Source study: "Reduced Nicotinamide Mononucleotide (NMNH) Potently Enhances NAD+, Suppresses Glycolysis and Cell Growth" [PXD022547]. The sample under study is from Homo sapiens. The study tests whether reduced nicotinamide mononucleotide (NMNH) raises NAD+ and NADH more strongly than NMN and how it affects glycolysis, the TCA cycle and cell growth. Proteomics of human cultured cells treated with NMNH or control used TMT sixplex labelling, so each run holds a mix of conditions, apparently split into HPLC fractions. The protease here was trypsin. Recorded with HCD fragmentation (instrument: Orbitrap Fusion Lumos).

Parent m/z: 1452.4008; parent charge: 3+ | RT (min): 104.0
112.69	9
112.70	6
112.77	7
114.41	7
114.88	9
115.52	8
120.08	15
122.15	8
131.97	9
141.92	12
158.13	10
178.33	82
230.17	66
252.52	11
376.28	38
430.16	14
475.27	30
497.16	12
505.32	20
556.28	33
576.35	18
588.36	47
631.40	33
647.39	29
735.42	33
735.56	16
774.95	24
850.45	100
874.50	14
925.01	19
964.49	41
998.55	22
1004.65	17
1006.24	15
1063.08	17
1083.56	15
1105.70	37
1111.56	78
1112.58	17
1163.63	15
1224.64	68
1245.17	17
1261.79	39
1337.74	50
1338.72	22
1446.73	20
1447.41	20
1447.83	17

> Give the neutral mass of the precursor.
4354.181 Da; that is (m/z − 1.00728) times 3.

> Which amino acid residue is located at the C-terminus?
Lysine, i.e. K.

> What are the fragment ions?
120.08 imm F; 230.17 whole tag; 376.28 y1; 430.16 NDEA internal; 475.27 b3; 505.32 y2; 576.35 y3; 588.36 b4; 631.40 y8^2; 647.39 y4; 735.42 b5; 774.95 y10^2; 850.45 b6; 925.01 y13^2; 964.49 b7; 998.55 y14^2; 1004.65 y5; 1063.08 y15^2; 1083.56 a8; 1105.70 y6; 1111.56 b8; 1224.64 b9; 1261.79 y8; 1337.74 b10; 1446.73 p-17^3

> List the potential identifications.
(tmt)-SGTIFDNFLITNDEAYAEEFGNETWGVTK(tmt)AAEK(tmt)
Assignment confidence: 99%

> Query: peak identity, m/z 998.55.
m/z 998.55, ion y14^2, the last 14 residues (FGNETWGVTKAAEK), charge 2+.

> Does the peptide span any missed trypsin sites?
It contains 1, located after K29.

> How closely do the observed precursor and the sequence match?
Referenced to the computed m/z of 1452.4036, the error is -1.9 ppm.

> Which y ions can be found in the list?
y1, y2, y3, y4, y5, y6, y8, y10, y13, y14 and y15.